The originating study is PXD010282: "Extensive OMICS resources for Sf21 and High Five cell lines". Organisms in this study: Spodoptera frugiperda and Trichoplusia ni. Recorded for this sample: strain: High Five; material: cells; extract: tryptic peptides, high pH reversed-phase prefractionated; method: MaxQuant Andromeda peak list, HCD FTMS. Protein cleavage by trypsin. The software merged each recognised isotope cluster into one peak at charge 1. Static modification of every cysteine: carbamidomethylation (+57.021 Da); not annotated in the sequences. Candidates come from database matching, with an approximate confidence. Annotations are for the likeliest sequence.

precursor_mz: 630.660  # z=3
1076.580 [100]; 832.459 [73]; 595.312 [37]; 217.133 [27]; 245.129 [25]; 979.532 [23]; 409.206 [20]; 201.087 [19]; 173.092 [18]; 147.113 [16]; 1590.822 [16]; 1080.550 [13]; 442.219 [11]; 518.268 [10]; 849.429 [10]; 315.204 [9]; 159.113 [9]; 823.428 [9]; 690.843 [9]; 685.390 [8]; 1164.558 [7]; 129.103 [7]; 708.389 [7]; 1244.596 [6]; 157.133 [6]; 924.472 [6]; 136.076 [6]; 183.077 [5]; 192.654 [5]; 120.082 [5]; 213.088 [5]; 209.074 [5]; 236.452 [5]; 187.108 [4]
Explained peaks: 147.11 is y1+ +K, 409.21 is y3+ +FD, 595.31 is y5+ +SV, 708.39 is y6+ +I, 823.43 is y7+ +D, 924.47 is y8+ +T, 1080.55 is y10+ +GV, 690.84 is y12++ +HY, 1590.82 is y14+ +PL, 201.09 is b2+ +EA, 129.10 is y1-H2O+, 183.08 is b2-H2O+, 849.43 is b8-H2O+, 1164.56 is b11-H2O+, 173.09 is a2+, 120.08 is immonium F, 136.08 is immonium Y
Leading candidate: EAVPLHYGVTDISVFDK
Chance of being right: 0.99
Alternative assignments: none
Molecular formula: C87H132N20O27
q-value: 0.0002
Precursor neutral mass: 1888.958 Da
Residues the ladder does not order: E1-A2, P4-L5, H6-Y7, G8-V9, S13-V14, F15-D16